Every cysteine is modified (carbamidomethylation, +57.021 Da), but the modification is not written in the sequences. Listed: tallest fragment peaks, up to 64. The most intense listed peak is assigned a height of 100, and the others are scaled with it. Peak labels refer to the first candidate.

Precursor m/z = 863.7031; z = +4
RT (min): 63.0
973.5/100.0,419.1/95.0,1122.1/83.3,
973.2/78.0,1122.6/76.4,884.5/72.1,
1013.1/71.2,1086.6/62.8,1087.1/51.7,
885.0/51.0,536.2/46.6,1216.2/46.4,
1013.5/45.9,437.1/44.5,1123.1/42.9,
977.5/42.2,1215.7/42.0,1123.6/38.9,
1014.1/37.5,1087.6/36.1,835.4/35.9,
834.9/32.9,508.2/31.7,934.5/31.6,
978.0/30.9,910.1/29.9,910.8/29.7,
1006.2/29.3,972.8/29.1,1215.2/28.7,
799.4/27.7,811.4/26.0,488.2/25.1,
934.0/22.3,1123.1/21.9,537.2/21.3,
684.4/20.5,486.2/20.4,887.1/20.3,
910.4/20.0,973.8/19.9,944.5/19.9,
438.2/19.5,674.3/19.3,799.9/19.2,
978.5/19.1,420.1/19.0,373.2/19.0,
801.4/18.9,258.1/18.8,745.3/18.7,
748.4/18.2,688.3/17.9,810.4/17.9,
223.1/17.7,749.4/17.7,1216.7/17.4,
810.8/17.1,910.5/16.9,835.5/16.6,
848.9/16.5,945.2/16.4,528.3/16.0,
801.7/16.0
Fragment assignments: 223.1 a(2), 419.1 b(3)-H2O, 420.1 b(3)-H2O iso1, 437.1 b(3), 536.2 b(4), 537.2 b(4) iso1, 684.4 y(13)^2, 799.4 y(15)^2, 810.8 y(23)^3, 835.4 y(16)^2, 884.5 y(17)^2, 910.4 b(8), 934.5 y(18)^2, 973.2 y(28)^3, 977.5 y(19)^2, 1006.2 y(29)^3, 1013.1 y(20)^2, 1086.6 y(21)^2, 1122.1 y(22)^2, 1215.7 y(23)^2
Matches:
* YSWVSTADLWAFASVVATEVSGGPKIPFRPGR (confidence 0.99)
Matched intensity: 41%; Bond coverage: 13 of 31; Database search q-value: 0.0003; Source protein: Ascorbate peroxidase (apx, Q8LP26); Neutral mass: 3450.783 Da; Order not shown by the fragments: Y1-W3, S5-D8, T18-E19, V20-R32

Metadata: Source organism: Euglena gracilis. The digestion used trypsin. The fragment scans are low resolution (about ±0.5 m/z).